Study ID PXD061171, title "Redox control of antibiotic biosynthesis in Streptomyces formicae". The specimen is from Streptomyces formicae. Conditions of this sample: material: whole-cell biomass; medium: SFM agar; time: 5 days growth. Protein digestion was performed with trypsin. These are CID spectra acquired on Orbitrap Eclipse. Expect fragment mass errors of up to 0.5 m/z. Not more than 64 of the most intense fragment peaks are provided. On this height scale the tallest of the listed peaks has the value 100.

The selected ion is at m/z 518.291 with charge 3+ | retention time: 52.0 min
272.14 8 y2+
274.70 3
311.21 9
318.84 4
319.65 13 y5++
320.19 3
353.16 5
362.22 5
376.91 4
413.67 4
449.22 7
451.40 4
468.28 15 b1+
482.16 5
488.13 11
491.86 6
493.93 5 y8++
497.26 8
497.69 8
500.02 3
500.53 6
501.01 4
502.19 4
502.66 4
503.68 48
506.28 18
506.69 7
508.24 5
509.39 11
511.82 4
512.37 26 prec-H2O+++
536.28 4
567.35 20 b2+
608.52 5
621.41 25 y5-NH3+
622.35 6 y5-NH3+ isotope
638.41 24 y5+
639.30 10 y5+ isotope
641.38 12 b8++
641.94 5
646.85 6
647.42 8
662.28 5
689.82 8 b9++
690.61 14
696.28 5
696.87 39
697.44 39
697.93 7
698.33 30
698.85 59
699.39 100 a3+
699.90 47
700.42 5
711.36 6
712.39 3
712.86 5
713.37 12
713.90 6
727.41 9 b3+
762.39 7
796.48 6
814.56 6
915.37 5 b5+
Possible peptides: {"(tmtpro)-YVC(cam)STPLRPR": 0.99}
Modified residues: a TMTpro tag on the N-terminus and carbamidomethylation on C3 | Molecular formula: C62[13C]7H114N18[15N]2O18S | Monoisotopic mass: 1551.8516 Da | Bonds covered: 6 of 9 | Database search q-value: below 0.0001 | Taxon: Streptomyces formicae | Precursor neutral mass: 1551.851 Da | Order not shown by the fragments: S4-T5, P6-R8